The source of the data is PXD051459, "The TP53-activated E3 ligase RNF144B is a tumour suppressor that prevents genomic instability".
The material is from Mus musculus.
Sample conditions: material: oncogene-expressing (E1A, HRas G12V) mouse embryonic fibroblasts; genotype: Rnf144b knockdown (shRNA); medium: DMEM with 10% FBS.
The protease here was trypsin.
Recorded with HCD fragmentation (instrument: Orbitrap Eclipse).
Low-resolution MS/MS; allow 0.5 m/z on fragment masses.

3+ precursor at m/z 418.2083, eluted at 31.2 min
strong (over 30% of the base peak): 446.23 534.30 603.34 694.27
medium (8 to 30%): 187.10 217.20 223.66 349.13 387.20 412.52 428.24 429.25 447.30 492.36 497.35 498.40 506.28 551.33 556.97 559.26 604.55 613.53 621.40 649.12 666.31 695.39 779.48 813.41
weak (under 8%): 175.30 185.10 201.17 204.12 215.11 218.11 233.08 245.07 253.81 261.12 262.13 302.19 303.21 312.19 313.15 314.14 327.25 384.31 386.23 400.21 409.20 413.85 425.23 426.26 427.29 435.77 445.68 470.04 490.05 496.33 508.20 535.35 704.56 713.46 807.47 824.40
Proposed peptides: {"RETFC(cam)LPSSR": "secure, 99%"}
Mods: carbamidomethylation on C5; Calculated monoisotopic mass: 1251.6030 Da; Explained intensity: 44%; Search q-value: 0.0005; Source protein: G2 and S phase-expressed protein 1 (Gtse1, Q8R080); Position in protein: 145-154; Organism: Mus musculus; Residues the ladder does not order: R1-T3, S9-R10
Explained peaks:
446.23 → y4
694.27 → b5
534.30 → b4
447.30 → y4 iso1
387.20 → b3
223.66 → y4 2+
349.13 → y3
412.52 → precursor-H2O 3+
559.26 → y5
428.24 → y4-H2O
695.39 → b5 iso1
506.28 → a4
496.33 → b8 2+
535.35 → b4 iso1
245.07 → y2-NH3
262.13 → y2
807.47 → b6